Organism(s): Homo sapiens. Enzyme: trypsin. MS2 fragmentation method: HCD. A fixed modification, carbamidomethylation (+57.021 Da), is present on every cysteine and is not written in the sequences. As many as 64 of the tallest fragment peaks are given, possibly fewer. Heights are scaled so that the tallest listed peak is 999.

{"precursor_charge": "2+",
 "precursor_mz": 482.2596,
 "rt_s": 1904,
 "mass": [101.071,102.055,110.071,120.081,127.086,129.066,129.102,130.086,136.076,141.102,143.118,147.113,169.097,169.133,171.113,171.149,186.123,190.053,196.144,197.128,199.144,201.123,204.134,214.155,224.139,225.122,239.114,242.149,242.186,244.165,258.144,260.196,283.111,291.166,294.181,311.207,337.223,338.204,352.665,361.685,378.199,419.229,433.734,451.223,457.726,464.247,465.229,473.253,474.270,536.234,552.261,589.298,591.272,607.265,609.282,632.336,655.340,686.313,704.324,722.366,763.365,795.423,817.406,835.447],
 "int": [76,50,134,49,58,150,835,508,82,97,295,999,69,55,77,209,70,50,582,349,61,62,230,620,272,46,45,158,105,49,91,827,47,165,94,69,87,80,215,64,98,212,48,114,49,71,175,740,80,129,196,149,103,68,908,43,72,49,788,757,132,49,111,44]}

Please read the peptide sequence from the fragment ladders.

The precursor has m/z 482.2596 and charge 2+, which gives a neutral mass of 962.505 Da.

Stepping through the y ions from the C-terminus, beginning from water plus a proton (19.018):
y1 147.113: +128.095 = K
y2 204.134: +57.021 = G
y3 291.166: +87.032 = S
y4 378.199: +87.033 = S
y5 465.229: +87.030 = S
y6 552.261: +87.032 = S
y7 609.282: +57.021 = G
y8 722.366: +113.084 = L/I
y9 835.447: +113.081 = L/I
Step from the last y ion to MH+: 128.06 = Q

b series, N-terminal residue first, counted from a proton (1.007):
b2 242.149: +241.142 = a gap that fits L/I + Q (order open)
b? 817.406: +575.257 = a gap, not read here
Final b -> MH+ less water: 128.10 = K

The matched sequence, QILGSSSSGK, has a theoretical mass of 962.503 Da. Note that the steps do not separate L from I.

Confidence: 99%
Assignments:
| m/z | ion |
|---|---|
| 101.071 | a1 |
| 129.102 | y1-H2O |
| 130.086 | y1-NH3 |
| 143.118 | internal LG-CO |
| 147.113 | y1 |
| 171.113 | internal LG |
| 186.123 | y2-H2O |
| 204.134 | y2 |
| 214.155 | a2 |
| 224.139 | b2-H2O |
| 225.122 | b2-NH3 |
| 242.149 | b2 |
| 258.144 | internal LGS |
| 291.166 | y3 |
| 337.223 | b3-H2O |
| 338.204 | b3-NH3 |
| 361.685 | y8 2+ |
| 378.199 | y4 |
| 465.229 | y5 |
| 473.253 | parent-H2O 2+ |
| 552.261 | y6 |
| 591.272 | y7-H2O |
| 609.282 | y7 |
| 655.340 | b7-H2O |
| 722.366 | y8 |
| 817.406 | b9 |
| 835.447 | y9 |